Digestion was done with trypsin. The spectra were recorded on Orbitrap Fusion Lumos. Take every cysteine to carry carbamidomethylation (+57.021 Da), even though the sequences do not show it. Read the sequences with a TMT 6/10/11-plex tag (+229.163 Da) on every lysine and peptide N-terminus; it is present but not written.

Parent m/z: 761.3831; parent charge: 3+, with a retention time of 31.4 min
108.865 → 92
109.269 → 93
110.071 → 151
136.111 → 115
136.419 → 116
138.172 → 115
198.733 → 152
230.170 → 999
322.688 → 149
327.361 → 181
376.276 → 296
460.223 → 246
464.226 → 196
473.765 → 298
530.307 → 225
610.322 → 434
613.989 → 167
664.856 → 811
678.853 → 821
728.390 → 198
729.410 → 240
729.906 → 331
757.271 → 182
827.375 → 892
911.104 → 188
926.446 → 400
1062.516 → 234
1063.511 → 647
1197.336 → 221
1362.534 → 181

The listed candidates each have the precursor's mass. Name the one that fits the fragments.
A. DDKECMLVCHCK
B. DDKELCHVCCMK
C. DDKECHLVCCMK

B, that is, DDKELCHVCCMK. Compare the matched b and y ions: 3 for A, 10 for B and 7 for C.

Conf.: very strong
Ions assigned: {"imm H": 110.071, "intact tag": 230.170, "y1": 376.276, "b2": 460.223, "b4(2+)": 473.765, "b5(2+)": 530.307, "b6(2+)": 610.322, "b7(2+)": 678.853, "b8(2+)": 728.390, "y4": 827.375, "y5": 926.446, "y6": 1063.511}